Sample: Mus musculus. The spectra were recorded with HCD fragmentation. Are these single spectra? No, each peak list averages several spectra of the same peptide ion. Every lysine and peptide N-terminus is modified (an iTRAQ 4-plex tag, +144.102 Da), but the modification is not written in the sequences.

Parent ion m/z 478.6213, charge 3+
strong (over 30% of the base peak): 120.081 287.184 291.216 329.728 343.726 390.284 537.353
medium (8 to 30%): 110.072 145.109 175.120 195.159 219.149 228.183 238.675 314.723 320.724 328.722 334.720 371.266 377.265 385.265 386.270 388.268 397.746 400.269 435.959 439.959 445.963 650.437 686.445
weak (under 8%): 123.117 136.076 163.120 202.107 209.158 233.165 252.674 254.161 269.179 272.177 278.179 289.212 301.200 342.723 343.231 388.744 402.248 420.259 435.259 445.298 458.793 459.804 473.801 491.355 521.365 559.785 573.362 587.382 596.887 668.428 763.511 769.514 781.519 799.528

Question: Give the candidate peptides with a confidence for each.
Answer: KSS[+79.9663]LLFVK
Certainty: 0.90
Not ruled out: KS[+79.9663]SLLFVK [0.05]

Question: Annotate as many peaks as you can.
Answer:
mz,ion
120.081,F immonium
145.109,whole tag
209.158,b1 2+
252.674,b2 2+
269.179,y3 2+
287.184,b3-H3PO4 2+
291.216,y1
343.726,b4-H3PO4 2+
390.284,y2
400.269,b5-H3PO4 2+
445.963,precursor-H3PO4 3+
473.801,b6-H3PO4 2+
537.353,y3
573.362,b3-H3PO4
650.437,y4
686.445,b4-H3PO4
799.528,b5-H3PO4

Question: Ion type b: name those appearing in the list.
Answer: b1 and b2.

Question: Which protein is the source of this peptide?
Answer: Ribonuclease H2 subunit B (Rnaseh2b, Q80ZV0), residues 32 to 39.

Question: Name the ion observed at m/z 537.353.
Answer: What appears at m/z 537.353 is y3, namely the last 3 residues (FVK), charge 1+.

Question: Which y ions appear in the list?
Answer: y1, y2, y3 and y4.